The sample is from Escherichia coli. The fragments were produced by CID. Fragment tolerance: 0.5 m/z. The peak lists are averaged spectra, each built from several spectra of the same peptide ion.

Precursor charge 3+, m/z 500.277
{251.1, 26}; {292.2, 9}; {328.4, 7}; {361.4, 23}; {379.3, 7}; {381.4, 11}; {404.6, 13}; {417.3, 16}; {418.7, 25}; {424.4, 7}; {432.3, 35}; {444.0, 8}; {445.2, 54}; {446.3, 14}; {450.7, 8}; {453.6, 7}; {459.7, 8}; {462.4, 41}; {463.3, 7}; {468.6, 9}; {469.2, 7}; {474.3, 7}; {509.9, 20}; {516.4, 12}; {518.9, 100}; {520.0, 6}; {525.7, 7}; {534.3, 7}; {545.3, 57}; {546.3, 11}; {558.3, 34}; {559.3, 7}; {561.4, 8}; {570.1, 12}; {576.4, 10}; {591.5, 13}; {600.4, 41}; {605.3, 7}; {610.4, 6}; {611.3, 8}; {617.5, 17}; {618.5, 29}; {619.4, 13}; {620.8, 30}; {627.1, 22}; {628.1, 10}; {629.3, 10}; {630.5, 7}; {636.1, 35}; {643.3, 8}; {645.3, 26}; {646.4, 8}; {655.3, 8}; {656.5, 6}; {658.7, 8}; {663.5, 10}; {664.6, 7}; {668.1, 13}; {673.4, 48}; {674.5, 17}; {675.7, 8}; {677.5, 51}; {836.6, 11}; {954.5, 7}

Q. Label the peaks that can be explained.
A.
| m/z | ion |
|---|---|
| 361.4 | y(3) |
| 432.3 | y(4) |
| 545.3 | y(5) |
| 673.4 | y(6) |
| 836.6 | y(7) |
| 418.7 | y(7)^2+ |
| 462.4 | y(8)^2+ |
| 518.9 | y(9)^2+ |
| 600.4 | y(10)^2+ |
| 636.1 | y(11)^2+ |
| 576.4 | b(5) |
| 663.5 | b(6) |
| 954.5 | b(8) |
| 534.3 | b(9)^2+ |
| 570.1 | b(10)^2+ |
| 620.8 | b(11)^2+ |
| 591.5 | y(10)-18^2+ |
| 445.2 | b(4)-18 |
| 558.3 | b(5)-18 |
| 645.3 | b(6)-18 |
| 611.3 | b(11)-18^2+ |
| 668.1 | b(12)-18^2+ |
| 446.3 | b(4)-18 M+1 |
| 546.3 | y(5) M+1 |
| 559.3 | b(5)-18 M+1 |
| 646.4 | b(6)-18 M+1 |
| 674.5 | y(6) M+1 |

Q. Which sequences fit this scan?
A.
1. EVAYLSYQLATIK 99%

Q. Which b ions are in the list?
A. b5, b6, b8, b9, b10 and b11.

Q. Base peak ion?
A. The ion y(9)^2+ accounts for m/z 518.9: the last 9 residues (LSYQLATIK), charge 2+.

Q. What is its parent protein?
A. DNA polymerase I (polA, P00582), residues 241 to 253.